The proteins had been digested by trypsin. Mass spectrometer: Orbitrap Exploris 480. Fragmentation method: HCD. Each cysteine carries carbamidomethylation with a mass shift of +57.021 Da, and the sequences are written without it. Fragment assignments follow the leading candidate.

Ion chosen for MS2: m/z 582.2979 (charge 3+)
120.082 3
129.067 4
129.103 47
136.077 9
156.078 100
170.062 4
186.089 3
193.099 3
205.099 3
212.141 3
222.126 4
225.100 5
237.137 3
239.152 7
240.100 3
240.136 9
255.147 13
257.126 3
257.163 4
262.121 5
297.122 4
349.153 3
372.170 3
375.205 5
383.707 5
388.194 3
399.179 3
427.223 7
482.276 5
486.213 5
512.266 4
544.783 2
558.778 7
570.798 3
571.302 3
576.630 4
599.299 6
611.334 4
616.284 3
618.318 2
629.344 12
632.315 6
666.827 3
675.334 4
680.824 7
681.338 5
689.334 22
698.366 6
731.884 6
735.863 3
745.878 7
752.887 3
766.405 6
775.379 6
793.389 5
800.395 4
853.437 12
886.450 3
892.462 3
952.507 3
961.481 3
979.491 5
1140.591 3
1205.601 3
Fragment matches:
  156.078 y1 +H
  255.147 y2 +V
  482.276 y4 +NI
  629.344 y5 +F
  766.405 y6 +H
  383.707 y6(2+)
  853.437 y7 +S
  427.223 y7(2+)
  952.507 y8 +V
  1140.591 y10 +ST
  570.798 y10(2+)
  257.163 b2 +KQ
  793.389 b7
  892.462 b8 +V
  979.491 b9 +S
  558.778 b10(2+) +H
  632.315 b11(2+) +F
  689.334 b12(2+) +N
  745.878 b13(2+) +I
  237.137 y2-18
  735.863 y13-18(2+)
  239.152 b2-18
  240.136 b2-17
  775.379 b7-18
  388.194 b7-18(2+)
  961.481 b9-18
  680.824 b12-17(2+)
  576.630 precursor-17(3+)
  186.089 internal QG
  225.100 internal SH
  257.126 internal QQ
  262.121 internal FN
  349.153 internal QGY
  372.170 internal SHF
  375.205 internal FNI
  399.179 internal HFN
  486.213 internal SHFN
  512.266 internal HFNI
  120.082 immonium F
  136.077 immonium Y
  571.302 y10(2+) 13C
Proposed peptide: KQQGYSTVSHFNIVH
P(correct): 99%
PTMs: none | Elemental formula: C78H117N23O23 | Calculated monoisotopic mass: 1743.8693 Da | Precursor error: +1.5 ppm | Share of listed intensity explained: 72% | Neutral mass: 1743.872 Da | Peptide ends: one end was not made by the enzyme | Order not fixed by the main ion series: K1-Q2, Q3-Y5, S6-T7